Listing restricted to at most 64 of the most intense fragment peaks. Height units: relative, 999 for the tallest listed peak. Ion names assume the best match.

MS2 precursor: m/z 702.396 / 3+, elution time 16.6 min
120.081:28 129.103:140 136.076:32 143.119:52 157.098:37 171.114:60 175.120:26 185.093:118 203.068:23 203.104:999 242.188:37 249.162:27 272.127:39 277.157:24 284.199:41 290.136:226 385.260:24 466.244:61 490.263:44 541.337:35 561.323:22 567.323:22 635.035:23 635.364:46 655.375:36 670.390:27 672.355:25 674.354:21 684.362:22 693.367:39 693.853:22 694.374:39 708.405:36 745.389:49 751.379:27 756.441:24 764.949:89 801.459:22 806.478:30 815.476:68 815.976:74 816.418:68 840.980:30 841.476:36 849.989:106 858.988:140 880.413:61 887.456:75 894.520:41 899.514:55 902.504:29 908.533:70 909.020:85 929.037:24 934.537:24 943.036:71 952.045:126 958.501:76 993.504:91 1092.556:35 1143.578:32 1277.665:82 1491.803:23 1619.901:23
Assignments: 203.104 (y2), 290.136 (y3), 171.114 (b2), 284.199 (b3), 541.337 (b5), 655.375 (b6), 708.405 (b13^2+), 764.949 (b14^2+), 815.476 (b15^2+), 858.988 (b16^2+), 908.533 (b17^2+), 952.045 (b18^2+), 185.093 (y2-H2O), 272.127 (y3-H2O), 672.355 (y7-H2O), 567.323 (y11-H2O^2+), 561.323 (b11-H2O^2+), 756.441 (b14-NH3^2+), 806.478 (b15-H2O^2+), 849.989 (b16-H2O^2+), 899.514 (b17-H2O^2+), 943.036 (b18-H2O^2+), 143.119 (a2), 242.188 (internal IK), 249.162 (internal IY-CO), 277.157 (internal IY), 136.076 (imm(Y)), 815.976 (b15^2+ M+1)
Best match: AVIKENKNGKGIYLTSVSPS
Reliability: high, 99%
Molecular formula: C93H157N25O30
Monoisotopic mass: 2104.1528 Da
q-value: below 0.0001
Source protein: Extracellular ligand-binding receptor (DEACI_0435, A0A8S0XAH4)
Species: Acididesulfobacillus acetoxydans
Precursor neutral mass: 2104.166 Da
Residues whose order the peaks leave open: A1-V2, K4-E5, K7-Y13, P19-S20

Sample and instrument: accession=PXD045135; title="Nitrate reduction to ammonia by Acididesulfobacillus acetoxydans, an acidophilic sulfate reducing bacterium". The sample was taken from Acididesulfobacillus acetoxydans. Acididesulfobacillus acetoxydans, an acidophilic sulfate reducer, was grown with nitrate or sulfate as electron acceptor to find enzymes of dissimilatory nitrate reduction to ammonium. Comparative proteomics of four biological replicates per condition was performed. Sample details: strain: DSM 29876; material: cells; medium: anoxic basal medium with glycerol and yeast extract; time: mid-exponential phase; treatment: sulfate as electron acceptor (20 mM sulfate). The digest was prepared with trypsin. Precursors were fragmented using HCD; instrument: Orbitrap Exploris 480.